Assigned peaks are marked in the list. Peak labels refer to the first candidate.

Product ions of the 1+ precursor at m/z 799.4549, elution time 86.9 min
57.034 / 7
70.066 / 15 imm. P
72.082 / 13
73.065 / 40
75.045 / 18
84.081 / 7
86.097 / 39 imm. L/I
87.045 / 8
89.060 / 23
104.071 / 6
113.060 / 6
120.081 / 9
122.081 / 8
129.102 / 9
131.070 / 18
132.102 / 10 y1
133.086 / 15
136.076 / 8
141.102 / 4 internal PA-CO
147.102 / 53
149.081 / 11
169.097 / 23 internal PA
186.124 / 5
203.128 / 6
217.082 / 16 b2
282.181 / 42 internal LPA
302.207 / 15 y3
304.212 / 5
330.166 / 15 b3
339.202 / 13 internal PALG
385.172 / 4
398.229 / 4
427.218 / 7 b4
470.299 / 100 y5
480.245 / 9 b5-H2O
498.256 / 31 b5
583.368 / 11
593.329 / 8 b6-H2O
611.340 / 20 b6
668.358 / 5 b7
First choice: SELPALGI
Assignment confidence: very high, 99%
Modifications: none; Elemental formula: C36H62N8O12; Theoretical neutral mass: 798.4487 Da; Bond coverage: 6 of 7; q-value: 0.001; Organism: Homo sapiens; Measured neutral mass: 798.448 Da; Order taken from the database: S1-E2

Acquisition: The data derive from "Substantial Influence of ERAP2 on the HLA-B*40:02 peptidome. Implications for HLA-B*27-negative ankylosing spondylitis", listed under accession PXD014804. Sample species: Homo sapiens. Experimental condition: strain: HMy2.C1R transfected with HLA-B*40:02; material: B lymphoblastoid cells; extract: HLA class I-bound peptides (W6/32 immunoaffinity, acid elution). No digest: the peptides were measured without adding a protease. The mass spectrometer used was Q Exactive, with HCD as the fragmentation method.